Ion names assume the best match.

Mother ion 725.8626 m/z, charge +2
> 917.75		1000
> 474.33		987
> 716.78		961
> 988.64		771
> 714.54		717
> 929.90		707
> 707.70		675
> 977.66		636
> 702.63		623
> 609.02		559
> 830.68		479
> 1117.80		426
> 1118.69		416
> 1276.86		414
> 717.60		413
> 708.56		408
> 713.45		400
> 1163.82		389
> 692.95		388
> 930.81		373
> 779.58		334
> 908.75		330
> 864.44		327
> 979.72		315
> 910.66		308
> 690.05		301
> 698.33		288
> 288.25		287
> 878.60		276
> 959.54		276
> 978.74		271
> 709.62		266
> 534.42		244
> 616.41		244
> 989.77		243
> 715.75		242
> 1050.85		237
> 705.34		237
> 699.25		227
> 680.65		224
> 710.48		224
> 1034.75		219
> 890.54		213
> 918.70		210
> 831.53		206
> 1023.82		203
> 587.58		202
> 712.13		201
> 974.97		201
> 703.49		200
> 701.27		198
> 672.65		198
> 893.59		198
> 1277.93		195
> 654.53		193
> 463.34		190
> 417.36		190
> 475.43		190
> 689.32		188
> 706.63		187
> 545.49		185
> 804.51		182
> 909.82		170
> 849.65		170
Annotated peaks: y4 474.33, y4 isotope 475.43, y5 545.49, y6 616.41, b7-H2O 654.53, b7 672.65, prec-H2O++ 716.78, y7 779.58, y8-H2O 890.54, y8 908.75, y8 isotope 909.82, b10-H2O 959.54, b10 977.66, b10 isotope 978.74, y9 979.72, y10 1050.85, b13 1276.86, b13 isotope 1277.93
Likeliest peptide: TGIEAAEYAAEVAR
ID confidence: very strong
Chemical formula: C62H99N17O23
Share of listed intensity explained: 29%
Bond coverage: 8 of 13
Protein's organism: Selaginella moellendorffii
Measured neutral mass: 1449.711 Da
Stretches of unproven order: T1-E4, E11-A13

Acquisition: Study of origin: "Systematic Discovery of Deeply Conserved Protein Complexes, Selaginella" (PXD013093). The sample is from Selaginella moellendorffii. Recorded for this sample: run type: fraction series; material: green tissue; extract: native protein extract, size exclusion chromatography; fraction: SEC fraction 04. Enzyme: trypsin. Data were collected on Orbitrap Fusion Lumos. Low-resolution MS/MS; allow 0.5 m/z on fragment masses.